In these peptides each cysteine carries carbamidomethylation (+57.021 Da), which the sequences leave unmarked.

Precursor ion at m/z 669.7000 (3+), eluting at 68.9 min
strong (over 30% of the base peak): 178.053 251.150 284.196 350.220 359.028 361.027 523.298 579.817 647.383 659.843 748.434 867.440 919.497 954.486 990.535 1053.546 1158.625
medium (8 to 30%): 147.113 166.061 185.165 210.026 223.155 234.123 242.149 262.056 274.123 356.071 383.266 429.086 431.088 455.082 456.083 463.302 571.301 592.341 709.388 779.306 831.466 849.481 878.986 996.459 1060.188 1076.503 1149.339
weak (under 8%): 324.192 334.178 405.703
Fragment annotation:
* 251.150 = b2
* 1158.625 = y11
* 579.817 = y11^2+
* 350.220 = b3
* 919.497 = y8
* 647.383 = y5
* 990.535 = y9
* 748.434 = b7
* 878.986 = y17^2+
* 849.481 = b8
* 223.155 = a2
* 831.466 = b8-18
* 592.341 = b5
* 147.113 = y1
* 571.301 = y11-17^2+
* 463.302 = b4
Plausible peptides: {"LHVIEVGTPAAGNTPFQKK": 0.90}
Modified residues: none | Chemical formula: C91H147N25O26 | Calculated mass: 2006.0949 Da | Matched intensity: 42% | Backbone bonds with an ion: 10 of 18 | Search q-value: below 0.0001 | Order taken from the database: L1-H2, V6-G7, P9-A10, G12-T14, P15-K18
Another precursor seems to contribute: LGIVSGTWPAHAK, 2+, precursor 668.87. Ions: b3 284.196, b4 383.266, y5 523.298, y8 867.440, y10 1053.546

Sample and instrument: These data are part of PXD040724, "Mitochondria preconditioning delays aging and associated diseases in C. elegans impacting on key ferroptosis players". The origin of the sample is Caenorhabditis elegans. About 4000 worms per sample lysed with a TissueLyser II, in-solution tryptic digestion, micro-SPE clean-up, LC-MS/MS on a Q Exactive. Sample conditions: material: whole worms; extract: tryptic digest of worm lysate. Protein cleavage by trypsin. The measurements were made on Q Exactive.